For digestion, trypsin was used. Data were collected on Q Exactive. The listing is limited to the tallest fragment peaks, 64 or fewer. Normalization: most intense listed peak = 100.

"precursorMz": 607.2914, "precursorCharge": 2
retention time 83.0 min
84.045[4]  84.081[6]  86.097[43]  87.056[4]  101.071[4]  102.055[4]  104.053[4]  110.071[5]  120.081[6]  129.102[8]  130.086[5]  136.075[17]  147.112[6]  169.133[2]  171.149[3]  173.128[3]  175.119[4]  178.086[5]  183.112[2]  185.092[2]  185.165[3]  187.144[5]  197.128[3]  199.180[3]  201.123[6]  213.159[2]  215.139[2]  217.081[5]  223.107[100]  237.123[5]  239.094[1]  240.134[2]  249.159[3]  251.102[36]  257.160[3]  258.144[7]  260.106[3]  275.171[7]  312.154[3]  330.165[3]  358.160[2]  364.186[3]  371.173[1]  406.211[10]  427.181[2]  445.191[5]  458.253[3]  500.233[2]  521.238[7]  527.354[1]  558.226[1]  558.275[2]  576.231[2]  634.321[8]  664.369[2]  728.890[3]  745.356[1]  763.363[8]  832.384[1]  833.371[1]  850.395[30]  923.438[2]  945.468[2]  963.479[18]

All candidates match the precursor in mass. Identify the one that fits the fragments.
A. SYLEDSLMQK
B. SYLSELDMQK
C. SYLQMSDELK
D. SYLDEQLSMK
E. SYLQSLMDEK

SYLSELDMQK, choice B.

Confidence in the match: confident, 99%
Fragment annotation:
223.107: a2
86.097: imm(L/I)
251.102: b2
850.395: y7
963.479: y8
136.075: imm(Y)
406.211: y3
129.102: y1-H2O
634.321: y5
763.363: y6
275.171: y2
521.238: y4
258.144: y2-NH3
147.112: y1
201.123: internal LS
84.081: imm(K-NH3)
445.191: internal SELD
130.086: y1-NH3
217.081: internal SE
102.055: imm(E)
84.045: imm(E-H2O)
104.053: imm(M)
101.071: imm(Q)
257.160: y2-H2O
173.128: internal LS-CO
260.106: internal MQ
364.186: b3
330.165: internal LSE
312.154: internal LSE-H2O
358.160: internal ELD
183.112: internal LS-H2O
945.468: y8-H2O
833.371: y7-NH3
832.384: y7-H2O
745.356: y6-H2O